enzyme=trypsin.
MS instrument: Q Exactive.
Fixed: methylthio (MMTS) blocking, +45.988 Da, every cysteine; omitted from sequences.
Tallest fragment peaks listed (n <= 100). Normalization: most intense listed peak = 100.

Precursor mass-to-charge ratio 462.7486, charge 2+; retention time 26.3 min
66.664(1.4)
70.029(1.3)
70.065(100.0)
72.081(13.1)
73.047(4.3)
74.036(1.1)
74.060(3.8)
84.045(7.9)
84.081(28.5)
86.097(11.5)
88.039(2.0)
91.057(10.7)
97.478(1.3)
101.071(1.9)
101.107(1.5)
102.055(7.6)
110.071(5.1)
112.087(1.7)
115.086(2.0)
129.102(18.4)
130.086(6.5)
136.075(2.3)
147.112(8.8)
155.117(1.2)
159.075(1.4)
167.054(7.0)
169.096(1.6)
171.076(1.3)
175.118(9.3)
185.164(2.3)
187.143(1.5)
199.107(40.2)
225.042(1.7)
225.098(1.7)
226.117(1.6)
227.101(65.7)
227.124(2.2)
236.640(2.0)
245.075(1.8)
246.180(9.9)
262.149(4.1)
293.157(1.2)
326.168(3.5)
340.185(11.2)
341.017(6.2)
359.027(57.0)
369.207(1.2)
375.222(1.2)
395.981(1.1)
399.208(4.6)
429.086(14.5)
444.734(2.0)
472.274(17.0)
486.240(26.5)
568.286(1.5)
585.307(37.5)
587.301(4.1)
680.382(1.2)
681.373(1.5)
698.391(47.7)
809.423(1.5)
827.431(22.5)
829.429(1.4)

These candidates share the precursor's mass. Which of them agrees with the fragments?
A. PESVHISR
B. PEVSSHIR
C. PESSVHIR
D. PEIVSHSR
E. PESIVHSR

Pick D, PEIVSHSR. In terms of matched b and y ions, the counts are 5 for A, 5 for B, 4 for C, 10 for D and 6 for E.

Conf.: 99%
Fragment matches: 70.065 -> Imm-P, 72.081 -> Imm-V, 84.045 -> Imm-E-H2O, 86.097 -> Imm-L/I, 102.055 -> Imm-E, 110.071 -> Imm-H, 112.087 -> Imm-R-NH3, 175.118 -> y1, 199.107 -> a2, 225.098 -> int. SH, 227.101 -> b2, 262.149 -> y2, 293.157 -> y5^2, 340.185 -> b3, 399.208 -> y3, 486.240 -> y4, 568.286 -> y5-NH3, 585.307 -> y5, 680.382 -> y6-H2O, 698.391 -> y6, 809.423 -> y7-H2O, 827.431 -> y7